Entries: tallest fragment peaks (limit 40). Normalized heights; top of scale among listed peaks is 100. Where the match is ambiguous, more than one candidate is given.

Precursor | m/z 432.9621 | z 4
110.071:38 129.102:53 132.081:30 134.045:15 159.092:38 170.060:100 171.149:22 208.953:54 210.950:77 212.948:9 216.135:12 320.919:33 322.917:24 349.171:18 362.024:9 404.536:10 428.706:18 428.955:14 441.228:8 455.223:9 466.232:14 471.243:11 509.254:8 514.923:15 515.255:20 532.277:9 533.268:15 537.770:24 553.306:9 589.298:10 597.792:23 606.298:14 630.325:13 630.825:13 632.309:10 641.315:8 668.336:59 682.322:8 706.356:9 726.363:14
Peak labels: 134.045: y1 | 349.171: y3 | 537.770: y9(2+) | 606.298: y10(2+) | 404.536: y10(3+) | 706.356: y12(2+) | 471.243: y12(3+) | 514.923: y13(3+) | 597.792: b9(2+) | 589.298: b9-NH3(2+) | 682.322: b11-NH3(2+) | 428.706: precursor-NH3(4+) | 110.071: imm(H) | 159.092: imm(W) | 428.955: precursor-NH3(4+) 13C | 515.255: y13(3+) 13C
Candidate peptides: {"WMSLHHRFVADSKD": "99%"}
Mods: none
Bond coverage: 7 of 13
Protein's organism: Homo sapiens

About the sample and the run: The sample comes from Homo sapiens. Fragmentation by HCD.